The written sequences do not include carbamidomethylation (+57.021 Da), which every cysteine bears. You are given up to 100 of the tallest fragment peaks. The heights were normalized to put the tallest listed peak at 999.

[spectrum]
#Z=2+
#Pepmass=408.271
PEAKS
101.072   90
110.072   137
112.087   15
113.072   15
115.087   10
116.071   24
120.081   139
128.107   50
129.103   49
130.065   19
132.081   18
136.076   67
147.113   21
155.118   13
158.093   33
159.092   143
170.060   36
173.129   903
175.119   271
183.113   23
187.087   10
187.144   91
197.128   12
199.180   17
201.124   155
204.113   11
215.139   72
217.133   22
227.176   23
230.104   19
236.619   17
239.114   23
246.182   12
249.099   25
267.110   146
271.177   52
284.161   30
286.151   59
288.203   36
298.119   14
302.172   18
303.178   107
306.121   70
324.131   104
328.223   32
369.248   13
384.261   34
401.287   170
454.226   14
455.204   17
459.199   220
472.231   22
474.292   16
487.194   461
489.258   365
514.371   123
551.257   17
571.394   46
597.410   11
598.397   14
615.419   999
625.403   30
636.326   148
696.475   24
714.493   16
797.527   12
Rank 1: TVTIILR (prob. 70%); alternatively TVTLLLR (prob. 20%)
Mass alone cannot separate the I and L versions.
Annotation (first sequence): Imm-R-NH3 (112.087), y(1)-NH3 (158.093), a(2) (173.129), y(1) (175.119), b(2)-H2O (183.113), int. TI-CO (187.144), int. TI-H2O (197.128), int. II-CO (199.180), b(2) (201.124), int. TI (215.139), int. II (227.176), y(2)-NH3 (271.177), b(3)-H2O (284.161), y(2) (288.203), b(3) (302.172), int. TII (328.223), y(3)-NH3 (384.261), y(3) (401.287), y(4) (514.371), y(5)-H2O (597.410), y(5)-NH3 (598.397), y(5) (615.419), y(6)-H2O (696.475), y(6) (714.493)

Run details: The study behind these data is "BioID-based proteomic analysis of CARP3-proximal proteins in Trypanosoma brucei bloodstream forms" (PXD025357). Derived from Trypanosoma brucei. Sample details: material: cells; time: bloodstream form. The digesting enzyme was trypsin. The experiment used Q Exactive as its mass spectrometer. The software merged each recognised isotope cluster into one peak at charge 1.